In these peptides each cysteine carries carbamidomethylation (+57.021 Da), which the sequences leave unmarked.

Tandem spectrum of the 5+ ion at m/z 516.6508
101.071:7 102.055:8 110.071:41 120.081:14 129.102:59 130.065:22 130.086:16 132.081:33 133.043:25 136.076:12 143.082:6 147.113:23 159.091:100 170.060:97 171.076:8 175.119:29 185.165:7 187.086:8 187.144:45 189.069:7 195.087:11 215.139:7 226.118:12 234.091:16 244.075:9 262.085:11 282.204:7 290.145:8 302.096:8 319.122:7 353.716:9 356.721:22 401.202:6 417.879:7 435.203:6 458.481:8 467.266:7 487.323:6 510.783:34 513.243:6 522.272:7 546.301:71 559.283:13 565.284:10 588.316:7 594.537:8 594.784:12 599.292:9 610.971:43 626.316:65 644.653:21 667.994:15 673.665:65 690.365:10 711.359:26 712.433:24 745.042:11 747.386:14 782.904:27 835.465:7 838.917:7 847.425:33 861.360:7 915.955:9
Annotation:
y1 +R 175.119
y7++ 467.266
y8++ +S 510.783
y9++ +A 546.301
y10++ +C 626.316
y10+++ 417.879
y11++ +K 690.365
y12++ +N 747.386
y13++ +A 782.904
y13+++ 522.272
y14++ +E 847.425
y14+++ 565.284
y15++ +H 915.955
y15+++ 610.971
y16+++ +T 644.653
y17+++ +S 673.665
y18+++ +I 711.359
y19+++ +T 745.042
y14-NH3++ 838.917
a2 319.122
precursor-NH3^5 513.243
int TI-CO 187.144
int TI 215.139
int CT-CO 234.091
int CT-H2O 244.075
int CT 262.085
imm. E 102.055
imm. H 110.071
imm. F 120.081
imm. C(cam) 133.043
imm. W 159.091
Matches:
  WCTISTHEANKCASFRENVLR (confidence 99%)
Modifications: only the fixed ones
Theoretical neutral mass: 2578.2169 Da
Mass error: +0.3 ppm
Intensity explained: 61%
Bonds covered: 14 of 20
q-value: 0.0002
Organism: Bos taurus
Residues whose order the peaks leave open: W1-C2, F15-L20

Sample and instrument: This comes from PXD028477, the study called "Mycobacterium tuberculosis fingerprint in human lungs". The study covers Homo sapiens and Mycobacterium tuberculosis H37Rv. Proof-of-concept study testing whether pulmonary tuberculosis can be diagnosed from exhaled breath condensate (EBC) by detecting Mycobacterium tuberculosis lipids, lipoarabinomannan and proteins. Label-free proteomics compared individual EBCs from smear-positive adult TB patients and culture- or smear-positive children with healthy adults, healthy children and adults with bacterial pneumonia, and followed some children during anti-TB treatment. Conditions of this sample: material: exhaled breath condensate; extract: total protein, trypsin digest. Protein cleavage by trypsin. Which instrument? Q Exactive HF-X.